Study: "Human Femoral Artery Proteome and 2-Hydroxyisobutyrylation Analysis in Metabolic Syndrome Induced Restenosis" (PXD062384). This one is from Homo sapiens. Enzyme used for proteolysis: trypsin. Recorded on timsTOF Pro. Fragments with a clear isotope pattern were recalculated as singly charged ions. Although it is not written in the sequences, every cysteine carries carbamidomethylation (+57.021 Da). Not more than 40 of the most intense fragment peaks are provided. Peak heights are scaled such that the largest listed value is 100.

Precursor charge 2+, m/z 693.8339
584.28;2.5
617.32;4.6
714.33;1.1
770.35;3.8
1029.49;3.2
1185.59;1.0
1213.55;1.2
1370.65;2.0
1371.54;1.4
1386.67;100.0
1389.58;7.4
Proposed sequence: NSRPEAN(deam)EALER
Certainty: probable, 90%
Modified residues: deamidation on N7
Molecular formula: C55H91N19O23
Theoretical neutral mass: 1385.6535 Da
Error: -0.2 ppm
Matched intensity: 90%
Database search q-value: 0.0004
From protein: Chloride intracellular channel protein 4 (CLIC4, Q9Y696)
Protein positions: 131-142
Precursor neutral mass: 1385.653 Da
Residues the ladder does not order: N1-S2, P4-E5, A6-N7, E8-R12
Peak assignments:
584.28 → b5
617.32 → y5
770.35 → b7
1029.49 → y9
1185.59 → y10
1386.67 → precursor